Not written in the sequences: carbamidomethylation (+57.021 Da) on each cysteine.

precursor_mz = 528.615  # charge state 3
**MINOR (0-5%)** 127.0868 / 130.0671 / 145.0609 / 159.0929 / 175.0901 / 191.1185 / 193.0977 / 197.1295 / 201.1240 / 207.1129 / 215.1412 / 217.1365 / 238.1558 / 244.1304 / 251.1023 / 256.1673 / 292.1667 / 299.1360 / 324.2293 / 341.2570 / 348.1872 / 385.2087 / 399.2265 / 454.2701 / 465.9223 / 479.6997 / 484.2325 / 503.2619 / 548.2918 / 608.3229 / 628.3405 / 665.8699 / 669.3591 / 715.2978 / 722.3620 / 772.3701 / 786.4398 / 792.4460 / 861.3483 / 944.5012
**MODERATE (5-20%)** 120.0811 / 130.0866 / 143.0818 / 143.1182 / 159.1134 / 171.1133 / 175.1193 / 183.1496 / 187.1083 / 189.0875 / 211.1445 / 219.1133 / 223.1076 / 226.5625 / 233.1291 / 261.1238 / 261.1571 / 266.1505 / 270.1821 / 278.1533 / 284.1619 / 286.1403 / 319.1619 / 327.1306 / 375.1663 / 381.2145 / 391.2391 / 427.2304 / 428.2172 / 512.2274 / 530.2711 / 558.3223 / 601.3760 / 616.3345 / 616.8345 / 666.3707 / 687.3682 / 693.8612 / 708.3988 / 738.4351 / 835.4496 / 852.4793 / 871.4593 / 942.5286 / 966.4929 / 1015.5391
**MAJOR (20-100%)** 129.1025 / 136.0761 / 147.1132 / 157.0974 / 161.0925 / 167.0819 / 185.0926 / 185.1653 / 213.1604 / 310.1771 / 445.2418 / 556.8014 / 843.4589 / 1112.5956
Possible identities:
1. TSPSVPYNHPILMK (99%)
Calculated monoisotopic mass: 1582.8177 Da | Intensity explained: 34% | From protein: UDP-N-acetylmuramoylalanine--D-glutamate ligase (murD, H9UEN3) | Protein positions: 66-79 | Species: Fervidobacterium pennivorans | Precursor neutral mass: 1582.823 Da | Termini: one end was not made by the enzyme | Residues whose order the peaks leave open: T1-S2, S4-V5, P10-I11
Fragment ions:
129.1025 → y1-H2O
130.0866 → y1-NH3
136.0761 → Imm-Y
147.1132 → y1
161.0925 → a2
189.0875 → b2
266.1505 → int(PSV-H2O)
278.1533 → y2
284.1619 → int(PSV)
286.1403 → b3
324.2293 → int(PIL)
375.1663 → int(PYN)
381.2145 → int(PSVP)
391.2391 → y3
465.9223 → y12 3+
512.2274 → int(PYNH)
548.2918 → y9-NH3 2+
556.8014 → y9 2+
601.3760 → y5
722.3620 → int(PYNHPI)
738.4351 → y6
835.4496 → y7-NH3
852.4793 → y7
1015.5391 → y8
1112.5956 → y9

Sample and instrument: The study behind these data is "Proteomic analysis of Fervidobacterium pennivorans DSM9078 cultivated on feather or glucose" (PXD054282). The origin of the sample is Fervidobacterium pennivorans DSM 9078. Sample details: strain: DSM 9078; genome: CP003260. Digestion was done with trypsin. Instrument | Orbitrap Exploris 480.